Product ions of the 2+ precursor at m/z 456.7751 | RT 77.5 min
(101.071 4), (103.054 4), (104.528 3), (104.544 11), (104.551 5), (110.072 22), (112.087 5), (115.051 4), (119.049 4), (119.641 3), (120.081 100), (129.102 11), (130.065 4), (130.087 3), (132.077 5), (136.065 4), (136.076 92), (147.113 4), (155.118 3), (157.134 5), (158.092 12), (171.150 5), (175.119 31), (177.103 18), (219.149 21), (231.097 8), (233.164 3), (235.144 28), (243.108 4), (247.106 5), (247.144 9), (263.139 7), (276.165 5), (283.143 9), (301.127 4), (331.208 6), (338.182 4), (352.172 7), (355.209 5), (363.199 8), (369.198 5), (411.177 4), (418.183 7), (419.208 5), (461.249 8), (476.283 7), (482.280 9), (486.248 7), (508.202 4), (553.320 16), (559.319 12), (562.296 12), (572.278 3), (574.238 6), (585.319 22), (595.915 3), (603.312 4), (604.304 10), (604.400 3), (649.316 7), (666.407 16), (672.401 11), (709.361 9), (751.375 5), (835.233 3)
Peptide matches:
1. VFIALHGR (99%)
PTMs: none | Monoisotopic mass: 911.5341 Da | Matched intensity: 37% | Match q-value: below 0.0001 | Source protein: D-alanine--D-alanine ligase (ddl, Q7WFS4) | Position in protein: 61-68 | Species: Bordetella bronchiseptica | Order not shown by the fragments: V1-F2, H6-G7
What each peak is: Imm-H 110.072, Imm-R-NH3 112.087, Imm-F 120.081, y1-NH3+ 158.092, y1+ 175.119, a2+ 219.149, b2+ 247.144, y3-NH3+ 352.172, y3+ 369.198, y4+ 482.280, y5+ 553.320, y6+ 666.407

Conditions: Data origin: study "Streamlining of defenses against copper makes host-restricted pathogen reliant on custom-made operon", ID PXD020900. The specimen is from Bordetella bronchiseptica. French press lysis; ultracentrifugation into soluble and insoluble fractions; short SDS-PAGE stacking, one gel slice per sample, in-gel trypsin digestion; nanoLC C18 500 mm, 170 min gradient; Q Exactive HCD top-15 DDA. Experimental condition: material: cells; medium: Stainer-Scholte medium. Cleavage enzyme: trypsin. Tandem mass spectra were obtained on Q Exactive.